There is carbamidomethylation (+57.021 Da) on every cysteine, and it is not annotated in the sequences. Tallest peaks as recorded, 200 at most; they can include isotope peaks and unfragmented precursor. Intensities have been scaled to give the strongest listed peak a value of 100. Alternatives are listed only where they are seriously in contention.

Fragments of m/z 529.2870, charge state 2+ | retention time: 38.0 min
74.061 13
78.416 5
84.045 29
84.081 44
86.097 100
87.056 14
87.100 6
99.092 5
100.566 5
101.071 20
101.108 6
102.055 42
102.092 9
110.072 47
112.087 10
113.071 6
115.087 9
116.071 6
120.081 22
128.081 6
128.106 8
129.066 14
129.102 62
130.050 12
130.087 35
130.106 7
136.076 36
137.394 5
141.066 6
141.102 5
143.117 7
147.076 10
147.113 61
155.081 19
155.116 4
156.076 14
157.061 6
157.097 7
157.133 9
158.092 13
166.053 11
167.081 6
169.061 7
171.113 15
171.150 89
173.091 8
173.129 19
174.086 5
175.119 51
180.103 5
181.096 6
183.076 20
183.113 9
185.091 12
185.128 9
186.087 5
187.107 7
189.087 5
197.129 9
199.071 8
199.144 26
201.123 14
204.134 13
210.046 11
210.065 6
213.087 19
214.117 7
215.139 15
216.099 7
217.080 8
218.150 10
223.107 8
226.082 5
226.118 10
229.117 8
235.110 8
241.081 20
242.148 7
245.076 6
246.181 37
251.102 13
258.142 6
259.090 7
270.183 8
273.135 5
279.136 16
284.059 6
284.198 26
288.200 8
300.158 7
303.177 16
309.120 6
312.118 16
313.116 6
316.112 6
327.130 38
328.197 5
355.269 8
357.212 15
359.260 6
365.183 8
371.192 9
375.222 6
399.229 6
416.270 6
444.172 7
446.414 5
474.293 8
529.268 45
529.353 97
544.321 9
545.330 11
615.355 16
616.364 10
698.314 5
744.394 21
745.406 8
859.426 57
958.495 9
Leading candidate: VVDEAQIQR [almost certain, 99%]
PTMs: none; Elemental formula: C44H76N14O16; Calculated monoisotopic mass: 1056.5564 Da; Explained intensity: 29%; Bond coverage: 7 of 8; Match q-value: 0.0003; Source protein: Transcriptional regulator ATRX homolog (xnp-1, Q9U7E0); Position in protein: 1122-1130
Identified fragments:
| m/z | ion |
|---|---|
| 84.045 | immonium E-H2O |
| 86.097 | immonium L/I |
| 87.100 | immonium L/I isotope |
| 101.071 | immonium Q |
| 102.055 | immonium E |
| 112.087 | immonium R-NH3 |
| 158.092 | y1-NH3 |
| 171.150 | a2 |
| 175.119 | y1 |
| 199.144 | b2 |
| 303.177 | y2 |
| 316.112 | int(DEA) |
| 444.172 | int(DEAQ) |
| 544.321 | y4 |
| 615.355 | y5 |
| 616.364 | y5 isotope |
| 744.394 | y6 |
| 859.426 | y7 |
| 958.495 | y8 |

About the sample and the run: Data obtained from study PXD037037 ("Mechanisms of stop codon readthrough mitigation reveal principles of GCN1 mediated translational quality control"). Organisms in this study: Caenorhabditis elegans and Homo sapiens. The digest was prepared with trypsin. The instrument was Q Exactive HF, and the fragmentation method was HCD.